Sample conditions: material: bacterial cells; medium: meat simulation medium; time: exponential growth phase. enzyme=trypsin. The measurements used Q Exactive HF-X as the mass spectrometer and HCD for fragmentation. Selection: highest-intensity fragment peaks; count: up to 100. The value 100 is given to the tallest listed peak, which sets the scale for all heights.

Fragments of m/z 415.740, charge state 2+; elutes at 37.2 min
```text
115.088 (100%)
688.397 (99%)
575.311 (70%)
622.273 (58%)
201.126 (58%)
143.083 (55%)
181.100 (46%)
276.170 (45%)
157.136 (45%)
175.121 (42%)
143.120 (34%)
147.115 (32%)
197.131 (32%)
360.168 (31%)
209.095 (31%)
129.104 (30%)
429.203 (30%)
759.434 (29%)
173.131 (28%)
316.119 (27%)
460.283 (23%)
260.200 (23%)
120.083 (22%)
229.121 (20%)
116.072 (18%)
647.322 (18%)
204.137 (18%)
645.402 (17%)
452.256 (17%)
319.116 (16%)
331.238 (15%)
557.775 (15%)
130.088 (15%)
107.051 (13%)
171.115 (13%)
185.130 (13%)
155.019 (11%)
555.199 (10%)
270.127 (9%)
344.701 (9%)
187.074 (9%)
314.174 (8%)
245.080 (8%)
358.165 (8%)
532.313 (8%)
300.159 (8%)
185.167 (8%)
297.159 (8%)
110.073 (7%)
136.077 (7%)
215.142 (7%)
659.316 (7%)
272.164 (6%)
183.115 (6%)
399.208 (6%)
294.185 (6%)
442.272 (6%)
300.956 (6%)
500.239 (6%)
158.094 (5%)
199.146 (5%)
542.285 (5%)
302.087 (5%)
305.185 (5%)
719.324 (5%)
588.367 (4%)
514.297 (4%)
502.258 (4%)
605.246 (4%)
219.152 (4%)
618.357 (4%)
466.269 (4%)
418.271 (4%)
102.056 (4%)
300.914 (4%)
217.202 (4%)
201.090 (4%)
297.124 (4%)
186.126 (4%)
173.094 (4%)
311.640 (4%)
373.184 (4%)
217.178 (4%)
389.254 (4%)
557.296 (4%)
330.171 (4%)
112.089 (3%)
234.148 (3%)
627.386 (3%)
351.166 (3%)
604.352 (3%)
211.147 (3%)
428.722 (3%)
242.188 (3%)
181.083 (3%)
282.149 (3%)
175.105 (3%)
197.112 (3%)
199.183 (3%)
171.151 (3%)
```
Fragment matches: 147.115 -> y1 +K; 260.200 -> y2 +I; 460.283 -> y4 +AE; 688.397 -> y6 +VE; 344.701 -> y6++; 759.434 -> y7 +A; 143.083 -> b2 +AA; 129.104 -> y1-H2O; 130.088 -> y1-NH3; 242.188 -> y2-H2O; 442.272 -> y4-H2O; 115.088 -> a2; 282.149 -> internal-AVE-H2O; 300.159 -> internal-AVE; 314.174 -> internal-AEI; 429.203 -> internal-VEAE; 102.056 -> E immonium
Assignment: AAVEAEIK 0.85 / AAVEEAIK 0.05
The order of two neighbouring residues is in doubt.
Modifications: none | Formula: C36H63N9O13 | Matched intensity: 31% | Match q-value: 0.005 | Source protein: tRNA uridine 5-carboxymethylaminomethyl modification enzyme MnmG (mnmG, A0AAW8RDJ3) | Position in protein: 474-481 | Protein's organism: Carnobacterium divergens | Precursor neutral mass: 829.465 Da | Residues whose order the peaks leave open: V3-E4, A5-E6